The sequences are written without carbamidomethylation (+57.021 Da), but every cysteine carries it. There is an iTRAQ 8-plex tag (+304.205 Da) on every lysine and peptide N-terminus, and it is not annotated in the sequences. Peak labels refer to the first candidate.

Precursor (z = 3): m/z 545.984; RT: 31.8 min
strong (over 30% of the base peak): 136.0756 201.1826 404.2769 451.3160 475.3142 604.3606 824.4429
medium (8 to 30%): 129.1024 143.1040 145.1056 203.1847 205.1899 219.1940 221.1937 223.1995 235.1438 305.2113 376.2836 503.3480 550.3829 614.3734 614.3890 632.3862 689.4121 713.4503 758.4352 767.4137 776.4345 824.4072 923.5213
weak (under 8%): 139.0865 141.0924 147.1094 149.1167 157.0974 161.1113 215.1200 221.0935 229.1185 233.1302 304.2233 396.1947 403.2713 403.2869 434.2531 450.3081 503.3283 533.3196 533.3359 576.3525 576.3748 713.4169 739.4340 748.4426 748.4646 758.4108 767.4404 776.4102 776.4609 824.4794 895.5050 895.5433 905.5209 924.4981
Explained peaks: 136.0756: imm(Y), 404.2769: b1, 451.3160: y1, 824.4429: b5, 604.3606: b3, 475.3142: b2, 305.2113: whole tag, 550.3829: y2, 923.5213: b6, 713.4503: y3, 376.2836: a1, 767.4137: b4, 129.1024: internal GV-CO, 576.3748: a3, 905.5209: b6-H2O, 157.0974: internal GV
Possible sequences:
- VAEYGVYVK, probability 99%
Modifications: only the fixed ones
Backbone bonds with an ion: 8 of 8
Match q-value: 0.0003

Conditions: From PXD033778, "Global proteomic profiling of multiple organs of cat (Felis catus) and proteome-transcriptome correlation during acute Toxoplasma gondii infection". Sample from Felis catus. Cats were orally infected with Toxoplasma gondii PRU cysts or given PBS, and six organs were harvested on day 7 post-infection. iTRAQ 8-plex proteomics compared infected and control cats in each organ. Protease used: trypsin. Instrument: TripleTOF 5600.